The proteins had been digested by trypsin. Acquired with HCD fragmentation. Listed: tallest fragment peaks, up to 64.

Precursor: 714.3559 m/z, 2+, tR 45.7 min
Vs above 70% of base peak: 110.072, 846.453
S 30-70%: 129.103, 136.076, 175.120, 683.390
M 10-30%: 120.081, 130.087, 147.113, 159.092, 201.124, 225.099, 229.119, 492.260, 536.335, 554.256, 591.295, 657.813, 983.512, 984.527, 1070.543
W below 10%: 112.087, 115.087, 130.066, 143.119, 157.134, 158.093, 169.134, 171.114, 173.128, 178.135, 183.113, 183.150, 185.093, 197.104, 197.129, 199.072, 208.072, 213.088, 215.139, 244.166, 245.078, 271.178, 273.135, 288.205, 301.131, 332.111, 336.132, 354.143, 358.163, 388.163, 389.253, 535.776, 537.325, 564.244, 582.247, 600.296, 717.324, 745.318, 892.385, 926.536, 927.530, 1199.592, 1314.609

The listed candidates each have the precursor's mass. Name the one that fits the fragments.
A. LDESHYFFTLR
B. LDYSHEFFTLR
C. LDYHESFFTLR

LDESHYFFTLR, candidate A. Ion types: b and y; matched: 18 for A, 11 for B and 11 for C.

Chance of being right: 0.90
Identified fragments:
* 110.07 = immonium H
* 112.09 = immonium R-17
* 120.08 = immonium F
* 136.08 = immonium Y
* 158.09 = y1-17
* 175.12 = y1
* 197.10 = int SH-28
* 197.13 = int TL-18
* 201.12 = a2
* 215.14 = int TL
* 225.10 = int SH
* 229.12 = b2
* 245.08 = int DE
* 271.18 = y2-17
* 273.14 = int HY-28
* 288.21 = y2
* 301.13 = int HY
* 332.11 = int DES
* 336.13 = int ESH-18
* 354.14 = int ESH
* 358.16 = b3
* 388.16 = int SHY
* 389.25 = y3
* 492.26 = y7^2
* 535.78 = y8^2
* 554.26 = a5
* 564.24 = b5-18
* 582.25 = b5
* 591.30 = y9-18^2
* 600.30 = y9^2
* 657.81 = y10^2
* 683.39 = y5
* 717.32 = a6
* 745.32 = b6
* 846.45 = y6
* 892.39 = b7
* 983.51 = y7
* 1070.54 = y8
* 1199.59 = y9
* 1314.61 = y10